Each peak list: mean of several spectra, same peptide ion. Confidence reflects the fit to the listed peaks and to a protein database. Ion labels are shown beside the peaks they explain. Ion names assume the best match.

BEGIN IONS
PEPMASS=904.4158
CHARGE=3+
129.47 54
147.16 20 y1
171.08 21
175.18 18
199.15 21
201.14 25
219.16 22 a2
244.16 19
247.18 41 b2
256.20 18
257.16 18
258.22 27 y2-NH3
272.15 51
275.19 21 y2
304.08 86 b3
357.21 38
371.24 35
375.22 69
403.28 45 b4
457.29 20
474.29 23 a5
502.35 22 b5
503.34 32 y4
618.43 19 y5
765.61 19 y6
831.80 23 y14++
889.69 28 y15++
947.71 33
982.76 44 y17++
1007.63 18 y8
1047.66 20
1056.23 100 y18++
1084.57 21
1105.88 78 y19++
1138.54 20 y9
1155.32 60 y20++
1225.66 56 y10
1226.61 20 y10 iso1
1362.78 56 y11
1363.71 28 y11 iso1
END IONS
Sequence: MDGVVVFADDSNVHSMELFDEVQK 0.99
Modifications: none; Molecular formula: C117H179N29O41S2; Matched intensity: 65%

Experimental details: Species of origin: Zea mays. Tandem mass spectra were obtained by HCD. Expect fragment mass errors of up to 0.5 m/z.